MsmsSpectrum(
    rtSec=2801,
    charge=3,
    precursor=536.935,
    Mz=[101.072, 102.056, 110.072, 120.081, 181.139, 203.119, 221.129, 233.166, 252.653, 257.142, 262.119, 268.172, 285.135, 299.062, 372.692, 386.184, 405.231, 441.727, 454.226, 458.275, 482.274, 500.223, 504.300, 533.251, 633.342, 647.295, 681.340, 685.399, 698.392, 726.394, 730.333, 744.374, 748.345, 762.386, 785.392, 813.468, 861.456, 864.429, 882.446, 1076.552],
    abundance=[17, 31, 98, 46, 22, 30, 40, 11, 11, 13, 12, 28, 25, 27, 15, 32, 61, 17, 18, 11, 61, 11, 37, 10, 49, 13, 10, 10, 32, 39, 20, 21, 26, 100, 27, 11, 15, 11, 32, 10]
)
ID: TFHFNTVEEVHSR(+6) - confident
Calculated mass: 1607.7788 Da; Matched intensity: 72%; Bonds covered: 11 of 12; Organism: Homo sapiens; Observed mass: 1607.783 Da
Marked peaks: 181.14 y1, 268.17 y2, 405.23 y3, 203.12 y3^2, 504.30 y4, 252.65 y4^2, 633.34 y5, 762.39 y6, 861.46 y7, 1076.55 y9, 454.23 y11^3, 386.18 b3, 533.25 b4, 647.30 b5, 748.35 b6, 744.37 y6-H2O, 372.69 y6-H2O^2, 730.33 b6-H2O, 221.13 a2, 257.14 int. FH-CO, 262.12 int. FN, 285.14 int. FH, 500.22 int. HFNT, 102.06 immonium E, 110.07 immonium H, 120.08 immonium F

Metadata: In terms of species, the sample is from Homo sapiens. Quantitative proteomic characterization of stomach (gastric) cancer cell lines using a SILAC-labelled reference proteome as an internal standard. Several gastric cancer cell lines (SNU-1, SNU-5, SNU-16, MKN-45, MKN-74) were analysed with replicates and peptide fractionation. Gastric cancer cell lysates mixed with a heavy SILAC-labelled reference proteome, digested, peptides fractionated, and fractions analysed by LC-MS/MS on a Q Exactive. The protein sample was treated with trypsin for digestion. Mass spectrometer: Q Exactive. Fragmentation method: HCD.